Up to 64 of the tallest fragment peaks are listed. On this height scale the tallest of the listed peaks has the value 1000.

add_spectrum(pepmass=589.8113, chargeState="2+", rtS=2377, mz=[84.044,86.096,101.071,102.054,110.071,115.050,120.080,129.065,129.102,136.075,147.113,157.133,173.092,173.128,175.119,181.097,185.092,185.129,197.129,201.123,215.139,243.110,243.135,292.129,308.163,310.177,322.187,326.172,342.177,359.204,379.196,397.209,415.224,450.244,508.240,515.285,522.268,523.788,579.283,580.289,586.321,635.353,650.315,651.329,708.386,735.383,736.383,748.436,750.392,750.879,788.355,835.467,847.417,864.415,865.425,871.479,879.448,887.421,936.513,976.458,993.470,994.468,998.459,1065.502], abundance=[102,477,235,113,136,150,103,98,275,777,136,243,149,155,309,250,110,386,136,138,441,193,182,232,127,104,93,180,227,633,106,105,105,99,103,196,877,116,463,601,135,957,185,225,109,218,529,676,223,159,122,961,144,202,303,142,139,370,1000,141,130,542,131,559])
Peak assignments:
mz,ion
175.119,y1 +R
359.204,y3 +PS
522.268,y4 +Y
635.353,y5 +L
748.436,y6 +L
835.467,y7 +S
936.513,y8 +T
115.050,b2 +GG
243.110,b3 +Q
342.177,y3-17
523.788,y9-18^2+
173.128,internal-SL-28
185.092,internal-PS
201.123,internal-SL
84.044,Q-17 immonium
86.096,L/I immonium
101.071,Q immonium
136.075,Y immonium
Candidates, best first:
1. GGQTSLLYPSR (prob. 99%)
Theoretical neutral mass: 1177.6091 Da | Precursor mass error: -0.9 ppm | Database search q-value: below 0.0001 | Species: Toxoplasma gondii | Measured neutral mass: 1177.608 Da

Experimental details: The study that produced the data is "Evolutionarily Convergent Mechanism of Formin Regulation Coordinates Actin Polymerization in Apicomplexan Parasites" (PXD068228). Organism of origin: Toxoplasma gondii ME49. Experimental condition: strain: ME49; extract: in-gel tryptic digest. For digestion, trypsin was used. The experiment used Orbitrap Eclipse as its mass spectrometer.